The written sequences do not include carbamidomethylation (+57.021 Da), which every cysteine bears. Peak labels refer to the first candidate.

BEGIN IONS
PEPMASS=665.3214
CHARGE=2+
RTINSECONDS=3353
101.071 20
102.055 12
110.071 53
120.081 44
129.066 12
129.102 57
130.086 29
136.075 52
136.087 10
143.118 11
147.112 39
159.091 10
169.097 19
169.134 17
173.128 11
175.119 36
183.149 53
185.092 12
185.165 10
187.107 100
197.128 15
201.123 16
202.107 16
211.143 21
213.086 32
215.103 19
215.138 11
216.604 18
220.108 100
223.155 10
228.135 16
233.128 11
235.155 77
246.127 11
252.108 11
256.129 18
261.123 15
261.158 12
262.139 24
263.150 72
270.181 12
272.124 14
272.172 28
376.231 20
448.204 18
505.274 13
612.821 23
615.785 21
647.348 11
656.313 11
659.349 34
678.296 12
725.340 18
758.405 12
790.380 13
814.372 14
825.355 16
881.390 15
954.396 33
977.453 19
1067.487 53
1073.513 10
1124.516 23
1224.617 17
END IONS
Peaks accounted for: 147.11 y1+ +K | 262.14 y2+ +D | 448.20 y4+ +GE | 678.30 y6+ +TE | 825.36 y7+ +F | 954.40 y8+ +E | 1067.49 y9+ +I | 263.15 b2+ +[+26.0157]-VH | 376.23 b3+ +I | 505.27 b4+ +E | 129.10 y1-H2O+ | 130.09 y1-NH3+ | 235.16 a2+ | 656.31 precursor-H2O++ | 102.06 imm. E | 110.07 imm. H | 120.08 imm. F
Putative IDs: {"[+26.0157]-VHIEFTEGEDK": "65%"}
Measured neutral mass: 1328.628 Da

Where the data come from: The sample is from Mus musculus. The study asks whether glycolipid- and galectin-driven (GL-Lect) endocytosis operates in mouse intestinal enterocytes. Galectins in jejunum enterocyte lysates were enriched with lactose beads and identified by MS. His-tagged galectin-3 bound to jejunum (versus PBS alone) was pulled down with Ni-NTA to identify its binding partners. Conditions of this sample: strain: C57BL/6; material: jejunum enterocytes. Enzyme used for proteolysis: trypsin. Acquired with HCD fragmentation.